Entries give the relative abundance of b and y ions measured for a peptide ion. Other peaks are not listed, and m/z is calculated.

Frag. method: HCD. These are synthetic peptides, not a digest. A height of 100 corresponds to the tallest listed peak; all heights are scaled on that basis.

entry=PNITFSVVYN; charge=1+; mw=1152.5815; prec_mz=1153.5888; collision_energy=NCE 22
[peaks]
- 1021.535 [57] b9
- 858.472 [100] b8
- 759.404 [34] b7
- 660.335 [14] b6
- 573.303 [14] b5
- 325.187 [11] b3
//

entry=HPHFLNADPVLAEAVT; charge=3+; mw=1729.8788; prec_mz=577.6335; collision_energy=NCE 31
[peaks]
- 1312.680 [1] b12
- 1241.643 [5] b11
- 1128.558 [16] b10
- 1029.490 [1] b9
- 932.437 [22] b8
- 817.410 [3] b7
- 799.456 [1] y8
- 756.883 [7] b14++
- 746.373 [2] b6
- 721.365 [30] b13++
- 656.844 [68] b12++
- 632.330 [3] b5
- 621.325 [84] b11++
- 564.783 [100] b10++
- 519.246 [2] b4
- 515.249 [68] b9++
- 466.722 [29] b8++
- 409.209 [3] b7++
- 373.690 [8] b6++
- 372.178 [1] b3
- 316.669 [1] b5++
- 290.171 [1] y3
- 260.127 [1] b4++
- 235.119 [14] b2
- 219.134 [13] y2
- 120.066 [23] y1
- 110.071 [4] H immonium
//

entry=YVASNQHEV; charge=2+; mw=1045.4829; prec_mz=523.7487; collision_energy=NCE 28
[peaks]
- 929.411 [1] b8
- 883.427 [9] y8
- 800.369 [1] b7
- 784.358 [100] y7
- 713.321 [17] y6
- 626.289 [5] y5
- 512.246 [2] y4
- 465.209 [1] b8++
- 442.217 [2] y8++
- 421.208 [1] b4
- 392.683 [2] y7++
- 384.188 [9] y3
- 357.164 [1] y6++
- 334.176 [4] b3
- 313.648 [1] y5++
- 263.139 [33] b2
- 247.129 [1] y2
//

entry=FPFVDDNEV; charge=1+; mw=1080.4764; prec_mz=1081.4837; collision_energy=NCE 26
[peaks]
- 964.405 [100] b8
- 934.415 [53] y8
- 835.362 [35] b7
- 721.319 [57] b6
- 606.292 [51] b5
- 491.265 [38] b4
- 392.197 [44] b3
- 245.128 [30] b2
//

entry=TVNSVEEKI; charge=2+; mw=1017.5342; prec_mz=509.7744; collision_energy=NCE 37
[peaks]
- 917.494 [4] y8
- 818.425 [83] y7
- 704.383 [27] y6
- 617.350 [18] y5
- 518.282 [40] y4
- 501.267 [11] b5
- 402.198 [10] b4
- 389.239 [41] y3
- 315.166 [13] b3
- 260.197 [82] y2
- 201.123 [100] b2
- 132.102 [8] y1
//

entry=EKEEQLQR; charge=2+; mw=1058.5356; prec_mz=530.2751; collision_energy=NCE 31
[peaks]
- 802.405 [100] y6
- 673.363 [44] y5
- 544.320 [25] y4
- 465.754 [24] y7++
- 416.262 [13] y3
- 387.187 [6] b3
- 303.178 [22] y2
- 175.119 [33] y1
//

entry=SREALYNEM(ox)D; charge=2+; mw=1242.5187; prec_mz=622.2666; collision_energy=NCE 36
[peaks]
- 963.453 [50] b8
- 834.410 [81] b7
- 720.367 [74] b6
- 687.229 [1] y5
- 557.304 [100] b5
- 524.166 [2] y4
- 482.230 [9] b8++
- 444.220 [32] b4
- 417.709 [2] b7++
- 410.123 [3] y3
- 373.183 [10] b3
- 360.687 [1] b6++
- 281.080 [49] y2
- 279.156 [1] b5++
- 244.140 [9] b2
- 134.045 [3] y1
//

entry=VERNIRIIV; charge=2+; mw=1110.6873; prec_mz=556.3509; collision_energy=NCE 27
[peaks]
- 727.482 [8] y6
- 613.440 [6] y5
- 506.817 [100] y8++
- 500.355 [3] y4
- 499.262 [2] b4
- 497.811 [24] b8++
- 442.295 [32] y7++
- 441.269 [6] b7++
- 385.219 [6] b3
- 384.727 [16] b6++
- 231.170 [4] y2
- 229.118 [3] b2
- 118.086 [3] y1
//

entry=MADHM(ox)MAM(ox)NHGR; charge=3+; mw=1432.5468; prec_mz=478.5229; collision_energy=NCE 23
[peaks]
- 701.315 [5] y6
- 651.760 [100] y11++
- 616.242 [72] y10++
- 558.728 [42] y9++
- 490.199 [31] y8++
- 483.242 [20] y4
- 476.163 [9] b8++
- 455.171 [12] b4
- 402.646 [7] b7++
- 369.199 [22] y3
- 351.161 [7] y6++
- 318.112 [11] b3
- 315.642 [7] y5++
- 232.140 [15] y2
- 203.085 [25] b2
- 185.103 [10] y3++
- 175.119 [5] y1
//

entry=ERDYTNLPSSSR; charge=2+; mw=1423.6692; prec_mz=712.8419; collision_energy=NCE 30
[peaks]
- 1250.565 [7] b11
- 1163.533 [2] b10
- 1139.533 [22] y10
- 1024.506 [25] y9
- 892.416 [29] b7
- 861.442 [13] y8
- 779.332 [12] b6
- 760.395 [12] y7
- 648.321 [100] y11++
- 646.352 [12] y6
- 564.241 [2] b4
- 533.268 [39] y5
- 436.215 [2] y4
- 401.178 [24] b3
- 349.183 [4] y3
- 286.151 [13] b2
- 262.151 [4] y2
- 175.119 [16] y1
//